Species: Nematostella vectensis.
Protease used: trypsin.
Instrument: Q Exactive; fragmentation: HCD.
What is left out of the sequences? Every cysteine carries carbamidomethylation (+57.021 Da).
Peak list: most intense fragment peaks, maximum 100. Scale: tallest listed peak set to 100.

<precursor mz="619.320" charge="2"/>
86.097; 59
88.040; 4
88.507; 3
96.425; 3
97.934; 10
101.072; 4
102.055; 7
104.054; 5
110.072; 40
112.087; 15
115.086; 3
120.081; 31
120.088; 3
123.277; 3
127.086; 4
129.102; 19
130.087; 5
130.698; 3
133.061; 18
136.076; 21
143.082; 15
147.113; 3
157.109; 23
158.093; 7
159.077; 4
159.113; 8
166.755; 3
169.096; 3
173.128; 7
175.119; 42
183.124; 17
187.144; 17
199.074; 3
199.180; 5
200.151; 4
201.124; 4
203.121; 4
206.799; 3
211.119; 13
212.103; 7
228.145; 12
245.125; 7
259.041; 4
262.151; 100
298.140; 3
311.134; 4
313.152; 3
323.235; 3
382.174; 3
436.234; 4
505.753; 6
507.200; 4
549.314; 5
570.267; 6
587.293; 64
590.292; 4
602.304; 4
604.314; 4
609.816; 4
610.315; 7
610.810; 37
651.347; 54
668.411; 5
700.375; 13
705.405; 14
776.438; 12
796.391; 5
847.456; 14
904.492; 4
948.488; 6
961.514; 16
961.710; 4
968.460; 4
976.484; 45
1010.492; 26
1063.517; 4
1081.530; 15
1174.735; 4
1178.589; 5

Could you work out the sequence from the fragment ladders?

At charge 2+, a precursor m/z of 619.320 gives a neutral mass of 1236.625 Da.

y ladder from the C-terminus, baseline water + proton = 19.018:
y1 175.119: +156.101 = R
y2 262.151: +87.032 = S
y? 651.347: +389.196 = an unresolved gap
y? 1010.492: +359.145 = an unresolved gap
y? 1081.530: +71.038 = A
Going from the last y ion to the whole peptide (MH+): 156.10 = R

b ladder from the N-terminus, baseline proton = 1.007:
b2 228.145: +227.138 = a gap that fits A + R, or L/I + N, or Q + V (order open)
b? 587.293: +359.148 = an unresolved gap
b? 700.375: +113.082 = L/I
b? 847.456: +147.081 = F
b? 976.484: +129.028 = E
b? 1063.517: +87.033 = S
Mass difference, last b ion to MH+ minus H2O: 156.11 = R

So far the sequence reads RA[359.148]LFESR, with masses in place of the unread parts. Each L may be isoleucine.

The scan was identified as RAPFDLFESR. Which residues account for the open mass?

The gap of 359.148 is PFD, calculated 359.148.
The peptide's calculated mass is 1236.625 Da.

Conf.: 99%
Peaks accounted for:
262.151,y2
587.293,b5
86.097,Imm-L/I
651.347,y5
976.484,b8
175.119,y1
610.810,precursor-17^2+
120.081,Imm-F
1010.492,y8
157.109,y1-18
112.087,Imm-R-17
1081.530,y9
847.456,b7
700.375,b6
211.119,b2-17
228.145,b2
102.055,Imm-E
610.315,precursor-18^2+
245.125,y2-17
158.093,y1-17
948.488,a8
505.753,y8^2+
570.267,b5-17
200.151,a2
1063.517,b9
88.040,Imm-D
169.096,internal-AP